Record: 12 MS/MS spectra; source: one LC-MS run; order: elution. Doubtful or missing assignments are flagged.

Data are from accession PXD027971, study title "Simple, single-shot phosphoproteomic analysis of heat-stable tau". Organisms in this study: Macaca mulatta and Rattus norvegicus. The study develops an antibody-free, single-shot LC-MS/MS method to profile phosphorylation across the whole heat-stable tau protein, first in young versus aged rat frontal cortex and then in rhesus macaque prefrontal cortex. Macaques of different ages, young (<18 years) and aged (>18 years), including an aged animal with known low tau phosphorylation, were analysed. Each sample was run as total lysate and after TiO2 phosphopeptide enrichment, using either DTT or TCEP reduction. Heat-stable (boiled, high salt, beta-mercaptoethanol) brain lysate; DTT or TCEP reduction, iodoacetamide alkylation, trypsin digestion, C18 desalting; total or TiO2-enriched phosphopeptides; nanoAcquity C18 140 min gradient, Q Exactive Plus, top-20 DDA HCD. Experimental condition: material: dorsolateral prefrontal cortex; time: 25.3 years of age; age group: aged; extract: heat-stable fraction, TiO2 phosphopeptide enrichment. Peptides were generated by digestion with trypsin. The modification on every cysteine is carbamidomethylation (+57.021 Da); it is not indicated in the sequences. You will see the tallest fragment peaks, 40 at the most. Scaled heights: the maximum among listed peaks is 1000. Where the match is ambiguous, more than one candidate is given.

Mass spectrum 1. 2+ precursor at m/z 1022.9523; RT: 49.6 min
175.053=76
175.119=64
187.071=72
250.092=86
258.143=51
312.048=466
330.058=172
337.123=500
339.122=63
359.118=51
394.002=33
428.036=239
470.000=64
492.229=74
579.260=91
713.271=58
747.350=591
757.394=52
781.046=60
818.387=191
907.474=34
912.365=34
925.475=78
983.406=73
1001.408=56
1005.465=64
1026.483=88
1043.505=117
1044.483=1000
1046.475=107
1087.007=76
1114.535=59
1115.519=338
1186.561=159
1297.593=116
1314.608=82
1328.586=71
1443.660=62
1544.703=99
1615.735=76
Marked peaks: b2 187.071; y2-18 258.143; b4 359.118; y4 492.229; y5 579.260; b8-18 713.271; y7 747.350; y8 818.387; b10-18 912.365; b11-18 983.406; b11 1001.408; y10 1044.483; y11 1115.519; y12 1186.561; y13-17 1297.593; y13 1314.608; y14 1443.660; y15 1544.703; y16 1615.735
Putative peptide: GEGDAATEQAAPQ[+0.9840]APASSEEK - very high, 98%
Mods: deamidation on Q13 | Formula: C82H129N23O38 | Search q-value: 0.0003

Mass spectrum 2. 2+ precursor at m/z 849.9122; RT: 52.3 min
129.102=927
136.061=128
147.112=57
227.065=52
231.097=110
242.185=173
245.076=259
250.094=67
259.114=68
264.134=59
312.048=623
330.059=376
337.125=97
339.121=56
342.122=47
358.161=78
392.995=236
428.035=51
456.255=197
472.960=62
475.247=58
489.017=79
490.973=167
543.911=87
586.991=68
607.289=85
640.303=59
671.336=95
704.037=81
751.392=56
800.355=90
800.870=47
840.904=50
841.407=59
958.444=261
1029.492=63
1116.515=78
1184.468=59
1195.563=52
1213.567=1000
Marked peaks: y1-18 129.102; y1 147.112; b2-18 227.065; b2 245.076; b3 358.161; y5 475.247; y12(2+) 607.289; y13(2+) 671.336; precursor-18(2+) 840.904; precursor-17(2+) 841.407; y9 958.444; y10 1029.492; y11 1116.515; y12-18 1195.563; y12 1213.567
Putative peptide: EDLKPSAPQ[+0.9840]QEGEAAK - low, 55% / EDLKPSAPQQ[+0.9840]EGEAAK - low, 40%
The fragments leave the site open.

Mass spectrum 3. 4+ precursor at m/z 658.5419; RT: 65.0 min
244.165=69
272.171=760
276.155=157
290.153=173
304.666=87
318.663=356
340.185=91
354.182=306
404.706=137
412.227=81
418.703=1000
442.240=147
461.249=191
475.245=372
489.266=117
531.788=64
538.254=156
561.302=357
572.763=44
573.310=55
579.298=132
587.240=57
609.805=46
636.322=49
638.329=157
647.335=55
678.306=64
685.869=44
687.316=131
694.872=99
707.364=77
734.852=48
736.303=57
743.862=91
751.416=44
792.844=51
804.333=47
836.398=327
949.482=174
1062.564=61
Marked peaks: y2 272.171; b5(2+) 290.153; b6(2+) 318.663; b7(2+) 354.182; y4-98 412.227; b8(2+) 418.703; b4 442.240; b9(2+) 475.245; b10(2+) 531.788; b15(3+) 538.254; b11-18(2+) 573.310; b5 579.298; y10(2+) 587.240; b6 636.322; y13-98(2+) 736.303; y14-98(2+) 792.844; b8 836.398; b9 949.482; b10 1062.564
Putative peptide: ARVDHGAEIITQS[+79.9663]PGRSS[+79.9663]VAS[+79.9663]PR - low, 40% / ARVDHGAEIITQS[+79.9663]PGRS[+79.9663]SVAS[+79.9663]PR - very low, 35% / ARVDHGAEIIT[+79.9663]QSPGRSS[+79.9663]VAS[+79.9663]PR - very low, 10% / ARVDHGAEIIT[+79.9663]QSPGRS[+79.9663]SVAS[+79.9663]PR - very low, 10%
The fragments leave the site open.

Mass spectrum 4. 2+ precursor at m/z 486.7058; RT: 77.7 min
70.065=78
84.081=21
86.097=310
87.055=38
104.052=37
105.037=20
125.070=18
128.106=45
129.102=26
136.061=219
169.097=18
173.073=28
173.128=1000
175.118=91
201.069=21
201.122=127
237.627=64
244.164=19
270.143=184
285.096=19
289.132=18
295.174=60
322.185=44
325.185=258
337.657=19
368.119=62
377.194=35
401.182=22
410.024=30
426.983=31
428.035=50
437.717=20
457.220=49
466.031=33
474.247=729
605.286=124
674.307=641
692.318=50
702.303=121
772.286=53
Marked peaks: imm. P 70.065; imm. L/I 86.097; imm. M 104.052; int PA 169.097; a2 173.128; y1 175.118; b2 201.122; y4(2+) 237.627; b3-98 270.143; y2-17 289.132; y6-98(2+) 337.657; b3 368.119; y3 377.194; b4-98 401.182; precursor-98(2+) 437.717; y4-17 457.220; y4 474.247; y5 605.286; y6-98 674.307; y6 772.286
Putative peptide: SIS[+79.9663]MPAMR - very high, 99%
Mods: phosphorylation on S3 | Formula: C36H66N11O14PS2 | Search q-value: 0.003

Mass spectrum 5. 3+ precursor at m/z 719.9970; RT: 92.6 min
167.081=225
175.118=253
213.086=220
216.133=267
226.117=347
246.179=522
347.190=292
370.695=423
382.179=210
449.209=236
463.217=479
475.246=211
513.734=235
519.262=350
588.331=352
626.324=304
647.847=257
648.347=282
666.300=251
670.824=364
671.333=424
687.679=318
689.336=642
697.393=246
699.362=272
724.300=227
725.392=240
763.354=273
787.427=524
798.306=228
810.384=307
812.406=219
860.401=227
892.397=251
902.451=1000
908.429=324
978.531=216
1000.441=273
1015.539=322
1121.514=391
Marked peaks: y3 347.190; y4 475.246; b4 519.262; y5 588.331; b6-98 689.336; y6-17 699.362; y7 787.427; y15-18(2+) 892.397; y8 902.451; y9 1015.539
Putative peptide: ARQYTS[+79.9663]PEEIDAQLQAEK selected as M+1 - moderate, 75% / ARQYT[+79.9663]SPEEIDAQLQAEK selected as M+1 - very low, 10%
The fragments leave the site open.

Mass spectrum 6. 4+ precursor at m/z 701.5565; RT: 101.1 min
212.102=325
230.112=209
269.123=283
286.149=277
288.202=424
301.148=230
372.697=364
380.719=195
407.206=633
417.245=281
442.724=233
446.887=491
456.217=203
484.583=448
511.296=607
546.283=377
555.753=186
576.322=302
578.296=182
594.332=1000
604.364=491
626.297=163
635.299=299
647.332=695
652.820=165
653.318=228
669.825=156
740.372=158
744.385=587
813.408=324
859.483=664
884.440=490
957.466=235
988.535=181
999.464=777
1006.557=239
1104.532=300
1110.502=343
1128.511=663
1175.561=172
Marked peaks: b2-17 269.123; b2 286.149; y2 288.202; y6(2+) 372.697; y7-98(2+) 407.206; y3 417.245; y8-98(2+) 442.724; b4 511.296; y4 546.283; b5-98 594.332; b11-98(2+) 635.299; y5 647.332; y12-98(2+) 669.825; b13-98(2+) 740.372; y6 744.385; y7-98 813.408; y8-98 884.440; y9-98 999.464; y10-98 1128.511
Putative peptide: ERPKT[+79.9663]PPSNLS[+79.9663]PIEDAS[+79.9663]PTEELR - moderate, 65% / ERPKTPPS[+79.9663]NLS[+79.9663]PIEDAS[+79.9663]PTEELR - very low, 15% / ERPKT[+79.9663]PPS[+79.9663]NLSPIEDAS[+79.9663]PTEELR - very low, 15%
The fragments leave the site open.

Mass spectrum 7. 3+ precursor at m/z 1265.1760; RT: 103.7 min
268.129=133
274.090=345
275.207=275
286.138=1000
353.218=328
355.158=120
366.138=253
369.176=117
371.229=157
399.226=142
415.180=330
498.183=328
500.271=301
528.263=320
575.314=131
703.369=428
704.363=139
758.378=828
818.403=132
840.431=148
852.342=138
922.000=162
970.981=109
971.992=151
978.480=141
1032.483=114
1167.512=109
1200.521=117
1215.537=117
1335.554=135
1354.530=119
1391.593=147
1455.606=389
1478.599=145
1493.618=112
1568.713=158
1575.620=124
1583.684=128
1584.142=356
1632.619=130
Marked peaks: b3-18 268.129; y2 275.207; b3 286.138; int PQE 355.158; a4 371.229; b4 399.226; a5 500.271; b5 528.263; y5 575.314; y6 703.369; y7 818.403; y12 1455.606; y13 1568.713; y27-17(2+) 1575.620; y28(2+) 1632.619
Putative peptide: EGVIEPDTDS[+79.9663]PQEMGDENAEITEEM[+15.9949]MDQANDKK selected as M+2 - moderate, 65% / EGVIEPDT[+79.9663]DSPQEMGDEN[+0.9840]AEITEEM[+15.9949]MDQANDKK selected as M+1 - very low, 10% / EGVIEPDT[+79.9663]DSPQEMGDENAEITEEM[+15.9949]MDQANDKK selected as M+2 - very low, 5%

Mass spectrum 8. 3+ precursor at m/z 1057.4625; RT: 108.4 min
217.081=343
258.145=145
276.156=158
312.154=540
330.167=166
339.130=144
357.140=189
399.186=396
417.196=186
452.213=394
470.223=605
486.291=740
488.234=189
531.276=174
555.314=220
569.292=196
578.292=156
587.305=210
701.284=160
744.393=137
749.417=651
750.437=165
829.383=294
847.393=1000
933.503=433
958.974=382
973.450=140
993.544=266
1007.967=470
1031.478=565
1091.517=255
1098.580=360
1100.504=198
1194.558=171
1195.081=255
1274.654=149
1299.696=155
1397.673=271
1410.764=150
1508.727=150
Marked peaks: b2 217.081; y2-18 258.145; y2 276.156; b3-18 312.154; b3 330.167; b4-18 399.186; b4 417.196; b5-18 470.223; y4 486.291; b5 488.234; y5-98 555.314; b6-18 569.292; b6 587.305; int PPS[+79.9663]PLE 701.284; y7-98 749.417; y7-18 829.383; y7 847.393; y9-98 933.503; y9 1031.478; b12-98 1098.580; y10-98 1100.504; y13-98 1397.673; b15-98 1410.764; b15 1508.727
Putative peptide: DTISAVSGGKLS[+79.9663]PSKS[+79.9663]PSLS[+79.9663]PSPPS[+79.9663]PLEK - low, 40% / DTISAVS[+79.9663]GGKLSPSKS[+79.9663]PSLS[+79.9663]PSPPS[+79.9663]PLEK - very low, 30% / DTISAVSGGKLS[+79.9663]PS[+79.9663]KSPSLS[+79.9663]PSPPS[+79.9663]PLEK - very low, 5%
The fragments leave the site open.

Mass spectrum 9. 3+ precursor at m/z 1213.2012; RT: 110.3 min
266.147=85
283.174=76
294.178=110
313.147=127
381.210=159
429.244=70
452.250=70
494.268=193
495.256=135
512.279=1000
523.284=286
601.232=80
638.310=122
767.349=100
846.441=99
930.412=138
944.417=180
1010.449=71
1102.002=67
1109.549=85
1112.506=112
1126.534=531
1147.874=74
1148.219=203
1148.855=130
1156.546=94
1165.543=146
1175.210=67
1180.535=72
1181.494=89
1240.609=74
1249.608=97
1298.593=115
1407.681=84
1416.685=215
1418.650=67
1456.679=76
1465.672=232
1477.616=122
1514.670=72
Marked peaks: int PPA 266.147; b3-18 283.174; y2 294.178; y3 381.210; b4 429.244; y4 452.250; b5-98 512.279; y5 523.284; int PPAS[+79.9663]PA 601.232; y6 638.310; y7 767.349; y8 930.412; b9-98 944.417; y19(2+) 1102.002; b11-98 1112.506; y10 1126.534; y21-98(2+) 1165.543; precursor-98(3+) 1180.535; y23-98(2+) 1249.608; y23(2+) 1298.593; y27-98(2+) 1465.672; y13 1477.616; y27(2+) 1514.670
Putative peptide: AKTQT[+79.9663]PPAS[+79.9663]PAPQPTEERLPSS[+79.9663]PVYEDAASFK - moderate, 75% / AKTQT[+79.9663]PPAS[+79.9663]PAPQPTEERLPS[+79.9663]SPVYEDAASFK - very low, 10%
The fragments leave the site open.

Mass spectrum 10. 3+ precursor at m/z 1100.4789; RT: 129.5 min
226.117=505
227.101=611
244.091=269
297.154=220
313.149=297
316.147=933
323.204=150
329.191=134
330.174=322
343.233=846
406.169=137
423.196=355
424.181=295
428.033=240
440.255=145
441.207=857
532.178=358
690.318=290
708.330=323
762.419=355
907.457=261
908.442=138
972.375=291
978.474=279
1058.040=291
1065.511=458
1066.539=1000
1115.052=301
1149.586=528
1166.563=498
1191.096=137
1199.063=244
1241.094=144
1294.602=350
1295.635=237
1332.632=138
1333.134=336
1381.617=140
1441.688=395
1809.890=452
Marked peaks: b3-18 226.117; int EP 227.101; b4-98 313.149; int PPK 323.204; y3 343.233; b5-98 441.207; y8 907.457; y9 978.474; y20-17(2+) 1058.040; y10 1065.511; y20(2+) 1066.539; y22-98(2+) 1149.586; y11 1166.563; y12 1294.602; y13 1441.688; y17 1809.890
Putative peptide: GSVS[+79.9663]QPST[+79.9663]PS[+79.9663]PPKPTGIFQTSANSSFEPVK - very low, 30% / GS[+79.9663]VSQPST[+79.9663]PS[+79.9663]PPKPTGIFQTSANSSFEPVK - very low, 25% / GS[+79.9663]VSQPS[+79.9663]TPS[+79.9663]PPKPTGIFQTSANSSFEPVK - very low, 15% / GSVS[+79.9663]QPS[+79.9663]TPS[+79.9663]PPKPTGIFQTSANSSFEPVK - very low, 15%
The fragments leave the site open.

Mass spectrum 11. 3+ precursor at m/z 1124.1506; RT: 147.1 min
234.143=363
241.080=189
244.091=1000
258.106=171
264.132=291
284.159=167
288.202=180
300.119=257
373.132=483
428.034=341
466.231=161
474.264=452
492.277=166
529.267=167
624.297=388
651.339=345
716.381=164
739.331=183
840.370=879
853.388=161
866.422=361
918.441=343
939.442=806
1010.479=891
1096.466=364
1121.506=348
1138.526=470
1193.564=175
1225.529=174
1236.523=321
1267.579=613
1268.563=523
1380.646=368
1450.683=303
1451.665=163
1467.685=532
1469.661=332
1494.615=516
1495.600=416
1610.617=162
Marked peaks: y2 234.143; b2 244.091; int QE 258.106; int PVS 284.159; b3 373.132; y4 466.231; y6 624.297; y7 739.331; y8 840.370; y9 939.442; y10 1010.479; y11-17 1121.506; y11 1138.526; y12 1267.579; y13 1380.646; y14-17 1450.683; y14 1467.685
Putative peptide: DQEPTTDM[+15.9949]SKQDS[+79.9663]FPVSLEQAVTDSAMTSK selected as M+1 - very low, 35% / DQEPTTDM[+15.9949]S[+79.9663]KQDSFPVSLEQAVTDSAMTSK selected as M+1 - very low, 25% / DQEPTT[+79.9663]DM[+15.9949]SKQDSFPVSLEQAVTDSAMTSK selected as M+1 - very low, 15% / DQEPT[+79.9663]TDM[+15.9949]SKQDSFPVSLEQAVTDSAMTSK selected as M+1 - very low, 15%
The fragments leave the site open.

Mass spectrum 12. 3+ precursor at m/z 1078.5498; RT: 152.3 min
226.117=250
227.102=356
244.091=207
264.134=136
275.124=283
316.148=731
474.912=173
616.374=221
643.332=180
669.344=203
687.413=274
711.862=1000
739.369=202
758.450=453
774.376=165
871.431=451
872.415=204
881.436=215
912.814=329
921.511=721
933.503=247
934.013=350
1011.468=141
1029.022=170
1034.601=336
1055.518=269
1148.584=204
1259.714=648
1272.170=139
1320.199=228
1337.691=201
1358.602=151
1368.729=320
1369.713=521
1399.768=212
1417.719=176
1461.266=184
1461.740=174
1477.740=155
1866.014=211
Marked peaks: y5 616.374; y6 687.413; y7 758.450; y8 921.511; y18-98(2+) 933.503; y18-98(2+)+i 934.013; y9 1034.601; y11 1259.714; y25-98(2+) 1320.199; y26-98(2+) 1368.729; y13-98 1399.768; y26(2+) 1417.719; y18-98 1866.014
Putative peptide: TLPSPPPEEAHLPLAGQAS[+79.9663]PQLYAASLLQR selected as M+1 - high, 90%
Mods: phosphorylation on S19 | Formula: C142H227N38O46P | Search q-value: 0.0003